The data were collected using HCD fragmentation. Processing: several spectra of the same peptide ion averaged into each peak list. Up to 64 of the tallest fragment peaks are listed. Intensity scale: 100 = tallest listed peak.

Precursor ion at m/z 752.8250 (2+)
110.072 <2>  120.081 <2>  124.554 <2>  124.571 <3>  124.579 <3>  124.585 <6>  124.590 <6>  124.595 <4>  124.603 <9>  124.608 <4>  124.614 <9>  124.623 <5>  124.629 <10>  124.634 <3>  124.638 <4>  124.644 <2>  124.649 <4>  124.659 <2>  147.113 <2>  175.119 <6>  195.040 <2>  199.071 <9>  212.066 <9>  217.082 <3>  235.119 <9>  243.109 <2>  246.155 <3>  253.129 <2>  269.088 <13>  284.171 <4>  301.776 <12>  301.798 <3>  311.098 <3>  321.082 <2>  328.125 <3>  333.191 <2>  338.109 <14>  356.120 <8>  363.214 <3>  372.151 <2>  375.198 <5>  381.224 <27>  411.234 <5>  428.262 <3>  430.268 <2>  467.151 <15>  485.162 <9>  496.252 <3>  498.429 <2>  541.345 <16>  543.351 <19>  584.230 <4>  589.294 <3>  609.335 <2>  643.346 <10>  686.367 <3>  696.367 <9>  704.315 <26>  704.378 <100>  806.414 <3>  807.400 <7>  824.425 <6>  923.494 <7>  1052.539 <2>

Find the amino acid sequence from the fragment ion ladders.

The neutral mass is 1503.635 Da for the 2+ precursor at m/z 752.8250.

y series (read from the C-terminus; start 19.018, water plus a proton):
y1 147.113: +128.095 = K
y2 284.171: +137.058 = H
y3 381.224: +97.053 = P
y4 496.252: +115.028 = D
y5 609.335: +113.083 = L/I
y6 696.367: +87.032 = S
y7 824.425: +128.058 = Q
y8 923.494: +99.069 = V
y9 1052.539: +129.045 = E
The gap from the last y ion to the whole peptide (MH+) is 452.10, which corresponds to an open gap

Combined: [452.10 Da]EVQSLDPHK. These steps give only the mass of each gap. L = Leu or Ile.

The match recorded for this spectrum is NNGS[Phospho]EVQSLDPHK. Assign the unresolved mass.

The gap of 452.10 is NNGS[Phospho], calculated 452.106.
The peptide's calculated mass is 1503.636 Da.

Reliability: very high
What each peak is:
mz,ion
110.072,imm H
147.113,y1
212.066,b2-NH3
269.088,b3-NH3
284.171,y2
363.214,y3-H2O
381.224,y3
496.252,y4
609.335,y5
696.367,y6
806.414,y7-H2O
807.400,y7-NH3
824.425,y7
923.494,y8
1052.539,y9